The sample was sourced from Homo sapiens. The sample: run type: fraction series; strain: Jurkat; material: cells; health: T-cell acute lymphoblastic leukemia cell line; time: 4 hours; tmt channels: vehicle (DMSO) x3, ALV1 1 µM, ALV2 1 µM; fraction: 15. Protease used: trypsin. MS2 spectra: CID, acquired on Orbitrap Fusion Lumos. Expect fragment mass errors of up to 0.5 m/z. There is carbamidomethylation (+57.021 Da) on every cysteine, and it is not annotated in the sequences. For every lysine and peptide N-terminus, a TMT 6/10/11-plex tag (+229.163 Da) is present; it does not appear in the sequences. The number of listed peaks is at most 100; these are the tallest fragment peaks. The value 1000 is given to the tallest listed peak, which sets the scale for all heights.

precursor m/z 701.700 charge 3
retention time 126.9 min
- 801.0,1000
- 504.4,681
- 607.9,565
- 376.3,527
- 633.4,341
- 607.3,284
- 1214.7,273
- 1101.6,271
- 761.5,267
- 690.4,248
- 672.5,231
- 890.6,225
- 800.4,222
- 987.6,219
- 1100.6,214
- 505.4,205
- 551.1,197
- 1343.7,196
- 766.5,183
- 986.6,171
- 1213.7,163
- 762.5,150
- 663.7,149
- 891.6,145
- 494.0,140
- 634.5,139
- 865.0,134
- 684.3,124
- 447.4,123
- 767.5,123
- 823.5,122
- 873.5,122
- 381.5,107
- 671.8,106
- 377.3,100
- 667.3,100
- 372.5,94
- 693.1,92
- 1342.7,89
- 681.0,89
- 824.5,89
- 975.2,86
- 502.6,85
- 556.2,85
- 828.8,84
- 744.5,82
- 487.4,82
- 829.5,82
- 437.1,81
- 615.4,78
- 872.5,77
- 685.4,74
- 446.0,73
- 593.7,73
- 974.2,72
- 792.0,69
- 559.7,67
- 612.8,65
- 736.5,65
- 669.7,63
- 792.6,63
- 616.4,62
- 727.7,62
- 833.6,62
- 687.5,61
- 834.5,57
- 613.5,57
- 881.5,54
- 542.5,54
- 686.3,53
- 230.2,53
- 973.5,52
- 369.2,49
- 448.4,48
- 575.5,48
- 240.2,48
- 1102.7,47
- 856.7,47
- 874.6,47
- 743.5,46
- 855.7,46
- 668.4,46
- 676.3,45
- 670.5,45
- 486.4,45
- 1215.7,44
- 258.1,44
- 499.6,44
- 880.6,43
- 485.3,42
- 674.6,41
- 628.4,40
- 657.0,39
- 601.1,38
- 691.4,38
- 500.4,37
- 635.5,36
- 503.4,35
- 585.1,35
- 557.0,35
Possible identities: not identified